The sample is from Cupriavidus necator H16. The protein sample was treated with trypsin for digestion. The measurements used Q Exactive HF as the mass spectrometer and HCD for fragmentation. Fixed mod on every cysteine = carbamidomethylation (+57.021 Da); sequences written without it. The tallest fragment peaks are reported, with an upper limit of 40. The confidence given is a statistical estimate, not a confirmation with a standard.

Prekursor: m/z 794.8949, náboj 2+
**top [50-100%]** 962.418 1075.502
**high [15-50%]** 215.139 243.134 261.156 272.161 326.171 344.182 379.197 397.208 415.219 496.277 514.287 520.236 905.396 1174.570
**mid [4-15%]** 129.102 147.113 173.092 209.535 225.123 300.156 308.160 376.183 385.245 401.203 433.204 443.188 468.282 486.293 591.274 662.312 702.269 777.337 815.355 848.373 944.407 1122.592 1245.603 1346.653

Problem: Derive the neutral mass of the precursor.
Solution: (m/z − 1.00728) × 2 = 1587.775 Da.

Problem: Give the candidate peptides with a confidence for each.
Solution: ELTAVIGGADAASGN(+0.98)NK
Reliability: 0.90
Could also be: ELTAVIGGADAASGNN(+0.98)K (0.05)

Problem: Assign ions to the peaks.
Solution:
| m/z | ion |
|---|---|
| 129.102 | y1-H2O |
| 147.113 | y1 |
| 173.092 | TA internal |
| 215.139 | a2 |
| 225.123 | b2-H2O |
| 243.134 | b2 |
| 261.156 | y2 |
| 272.161 | TAV internal |
| 326.171 | b3-H2O |
| 344.182 | b3 |
| 376.183 | y3 |
| 385.245 | LTAV internal |
| 397.208 | b4-H2O |
| 415.219 | b4 |
| 433.204 | y4 |
| 486.293 | a5 |
| 496.277 | b5-H2O |
| 514.287 | b5 |
| 520.236 | y5 |
| 591.274 | y6 |
| 662.312 | y7 |
| 777.337 | y8 |
| 848.373 | y9 |
| 905.396 | y10 |
| 944.407 | y11-H2O |
| 962.418 | y11 |
| 1075.502 | y12 |
| 1174.570 | y13 |
| 1245.603 | y14 |
| 1346.653 | y15 |

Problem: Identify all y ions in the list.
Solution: y1, y2, y3, y4, y5, y6, y7, y8, y9, y10, y11, y12, y13, y14 and y15.

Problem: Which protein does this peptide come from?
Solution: Signal recognition particle protein (ffh, Q0K6Q5), residues 81 to 97.